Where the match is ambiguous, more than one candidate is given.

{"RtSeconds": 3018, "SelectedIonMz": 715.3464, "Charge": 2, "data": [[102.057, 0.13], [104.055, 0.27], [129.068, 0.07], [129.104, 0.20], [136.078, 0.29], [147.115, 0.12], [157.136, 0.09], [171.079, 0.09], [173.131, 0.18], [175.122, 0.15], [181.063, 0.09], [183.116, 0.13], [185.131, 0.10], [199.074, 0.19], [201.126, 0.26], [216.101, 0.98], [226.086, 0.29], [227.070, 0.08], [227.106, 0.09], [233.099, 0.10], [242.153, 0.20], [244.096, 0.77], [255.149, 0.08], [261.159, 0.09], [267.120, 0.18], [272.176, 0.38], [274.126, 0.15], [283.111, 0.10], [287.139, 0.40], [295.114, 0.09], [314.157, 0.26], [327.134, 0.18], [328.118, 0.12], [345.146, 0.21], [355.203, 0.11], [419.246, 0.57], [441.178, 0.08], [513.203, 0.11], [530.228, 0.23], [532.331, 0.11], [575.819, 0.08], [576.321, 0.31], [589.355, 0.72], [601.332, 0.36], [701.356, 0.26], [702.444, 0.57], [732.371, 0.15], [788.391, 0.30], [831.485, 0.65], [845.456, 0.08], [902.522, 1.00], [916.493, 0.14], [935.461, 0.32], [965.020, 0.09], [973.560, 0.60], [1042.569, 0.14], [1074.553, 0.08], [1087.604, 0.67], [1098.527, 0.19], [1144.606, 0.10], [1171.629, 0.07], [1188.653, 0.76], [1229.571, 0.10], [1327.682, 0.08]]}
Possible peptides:
1. VTMYFSPDDLNK (near certain)
Modifications: none
Molecular formula: C64H96N14O21S
Calculated mass: 1428.6595 Da
Error: +13.1 ppm
Precursor neutral mass: 1428.678 Da
Residues the ladder does not order: V1-T2, P7-L10
Identified fragments:
- 147.115: y1
- 261.159: y2
- 701.356: y6
- 788.391: y7
- 935.461: y8
- 1098.527: y9
- 1229.571: y10
- 201.126: b2
- 129.104: y1-H2O
- 183.116: b2-H2O
- 314.157: b3-H2O
- 173.131: a2
- 104.055: imm M
- 136.078: imm Y

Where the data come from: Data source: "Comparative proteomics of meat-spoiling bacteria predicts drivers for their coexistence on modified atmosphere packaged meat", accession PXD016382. Sample details: material: bacterial cells; medium: meat simulation medium; time: exponential growth phase. The peptides result from digestion with trypsin. Tandem mass spectra were obtained on Q Exactive HF-X by means of HCD fragmentation.